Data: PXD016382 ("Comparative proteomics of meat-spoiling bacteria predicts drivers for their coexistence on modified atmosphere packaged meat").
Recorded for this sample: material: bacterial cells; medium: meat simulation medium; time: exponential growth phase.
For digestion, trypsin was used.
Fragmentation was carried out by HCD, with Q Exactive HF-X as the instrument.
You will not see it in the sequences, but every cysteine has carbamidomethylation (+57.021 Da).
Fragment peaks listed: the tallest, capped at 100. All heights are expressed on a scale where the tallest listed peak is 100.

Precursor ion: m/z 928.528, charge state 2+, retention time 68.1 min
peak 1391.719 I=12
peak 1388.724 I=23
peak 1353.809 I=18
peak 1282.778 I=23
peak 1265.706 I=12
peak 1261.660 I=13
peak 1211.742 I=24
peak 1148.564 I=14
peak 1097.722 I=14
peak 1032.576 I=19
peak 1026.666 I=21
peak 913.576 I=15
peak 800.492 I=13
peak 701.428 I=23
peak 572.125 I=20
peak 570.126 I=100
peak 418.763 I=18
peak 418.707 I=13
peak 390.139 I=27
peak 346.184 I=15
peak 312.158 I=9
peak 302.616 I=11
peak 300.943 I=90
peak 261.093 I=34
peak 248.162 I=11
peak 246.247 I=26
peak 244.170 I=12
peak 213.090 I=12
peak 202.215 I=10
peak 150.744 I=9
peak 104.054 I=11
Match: MEELAANALLVAQLLEK
Est. probability: 0.99
Modifications: none
Chemical formula: C82H142N20O26S
Theoretical neutral mass: 1855.0125 Da
Bonds covered: 9 of 16
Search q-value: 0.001
Measured neutral mass: 1855.041 Da
Peak assignments: [(104.054, "imm M"), (261.093, "b2"), (390.139, "b3"), (701.428, "y6"), (800.492, "y7"), (913.576, "y8"), (1026.666, "y9"), (1211.742, "y11"), (1282.778, "y12"), (1353.809, "y13")]